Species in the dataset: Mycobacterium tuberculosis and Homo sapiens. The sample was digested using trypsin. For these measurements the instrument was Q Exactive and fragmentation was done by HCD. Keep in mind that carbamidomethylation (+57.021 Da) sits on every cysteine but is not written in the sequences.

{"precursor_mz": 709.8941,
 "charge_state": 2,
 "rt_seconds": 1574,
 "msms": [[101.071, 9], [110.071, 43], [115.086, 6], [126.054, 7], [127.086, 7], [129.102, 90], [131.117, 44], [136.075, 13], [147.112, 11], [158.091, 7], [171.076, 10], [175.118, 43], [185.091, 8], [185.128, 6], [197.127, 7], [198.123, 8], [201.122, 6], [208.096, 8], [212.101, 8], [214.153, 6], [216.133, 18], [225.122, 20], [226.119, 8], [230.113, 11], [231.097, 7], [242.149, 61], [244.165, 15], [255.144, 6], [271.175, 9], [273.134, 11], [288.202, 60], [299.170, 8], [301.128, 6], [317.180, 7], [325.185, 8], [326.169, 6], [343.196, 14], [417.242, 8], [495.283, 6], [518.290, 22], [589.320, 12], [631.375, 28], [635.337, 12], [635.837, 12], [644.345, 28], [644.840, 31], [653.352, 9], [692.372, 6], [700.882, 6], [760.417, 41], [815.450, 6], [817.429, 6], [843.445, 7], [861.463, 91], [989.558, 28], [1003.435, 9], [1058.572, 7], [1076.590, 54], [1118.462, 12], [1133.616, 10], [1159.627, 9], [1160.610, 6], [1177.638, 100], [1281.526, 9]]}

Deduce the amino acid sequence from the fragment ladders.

The 2+ precursor at m/z 709.8941 corresponds to a neutral mass of 1417.774 Da.

The y series is read from the C-terminus and starts from water plus a proton (19.018):
y1 175.118: +156.100 = R
y2 288.202: +113.084 = L/I
y3 417.242: +129.040 = E
y4 518.290: +101.048 = T
y5 631.375: +113.085 = L/I
y6 760.417: +129.042 = E
y7 861.463: +101.046 = T
y8 989.558: +128.095 = K
y9 1076.590: +87.032 = S
y10 1177.638: +101.048 = T
From the last y ion to the whole peptide (MH+): 241.14 = a gap that could be L/I + Q

b ladder, starting at 1.007 for a proton, read from the N-terminus:
b2 242.149: +241.142 = a gap that could be L/I + Q
b3 343.196: +101.047 = T

Partial sequence: <gap 241.142>TSKTELTELR. L = Leu or Ile.

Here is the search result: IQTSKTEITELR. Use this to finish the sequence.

241.142: IQ, 241.143 by calculation
Calculated mass 1417.778 Da; observed 1417.774 Da.

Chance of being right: 99%
Annotated peaks:
101.071 → Imm-Q
158.091 → y1-NH3
175.118 → y1
198.123 → SK-H2O internal
212.101 → QT-H2O internal
214.153 → a2
216.133 → SK internal
225.122 → b2-NH3
230.113 → QT internal
231.097 → TE internal
242.149 → b2
271.175 → y2-NH3
288.202 → y2
299.170 → TSK-H2O internal
317.180 → TSK internal
325.185 → b3-H2O
326.169 → b3-NH3
343.196 → b3
417.242 → y3
495.283 → y8++
518.290 → y4
589.320 → y10++
631.375 → y5
644.345 → y11-H2O++
644.840 → y11-NH3++
653.352 → y11++
700.882 → precursor-H2O++
760.417 → y6
861.463 → y7
989.558 → y8
1058.572 → y9-H2O
1076.590 → y9
1159.627 → y10-H2O
1160.610 → y10-NH3
1177.638 → y10